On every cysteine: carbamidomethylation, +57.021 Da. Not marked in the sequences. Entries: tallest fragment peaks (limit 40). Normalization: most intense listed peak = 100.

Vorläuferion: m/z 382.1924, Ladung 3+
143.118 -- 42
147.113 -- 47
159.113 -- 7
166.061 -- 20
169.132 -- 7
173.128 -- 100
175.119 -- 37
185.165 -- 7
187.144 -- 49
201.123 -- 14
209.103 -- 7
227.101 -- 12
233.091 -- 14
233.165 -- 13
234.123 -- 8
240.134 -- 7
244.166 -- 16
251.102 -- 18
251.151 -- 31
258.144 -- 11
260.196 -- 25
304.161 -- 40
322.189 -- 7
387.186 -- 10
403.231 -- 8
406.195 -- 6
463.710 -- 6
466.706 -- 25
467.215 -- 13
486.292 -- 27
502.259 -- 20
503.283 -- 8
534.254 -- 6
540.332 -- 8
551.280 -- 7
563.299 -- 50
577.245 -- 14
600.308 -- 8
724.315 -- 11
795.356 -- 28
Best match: VIHAFGDEEK, 99%
Mass error: -0.6 ppm | Explained intensity: 19% | Backbone bonds with an ion: 5 of 9 | Protein: Activating signal cointegrator 1 complex subunit 3 (CELE_Y54E2A.4, Q9XWI1) | Organism: Caenorhabditis elegans
Annotation:
  147.11 y1
  795.36 y7
  466.71 y8++
  577.25 y5
  724.32 y6
  258.14 y2-H2O
  387.19 y3-H2O
  185.17 a2

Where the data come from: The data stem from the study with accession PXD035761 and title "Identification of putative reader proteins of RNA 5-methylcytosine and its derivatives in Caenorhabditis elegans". Sample origin: Caenorhabditis elegans. Experimental condition: material: whole worm lysate, RNA bait pulldown; time: gravid adult; medium: NGM plates with E. coli HB101. Enzyme: trypsin. For these measurements the instrument was Q Exactive. The software merged each recognised isotope cluster into one peak at charge 1.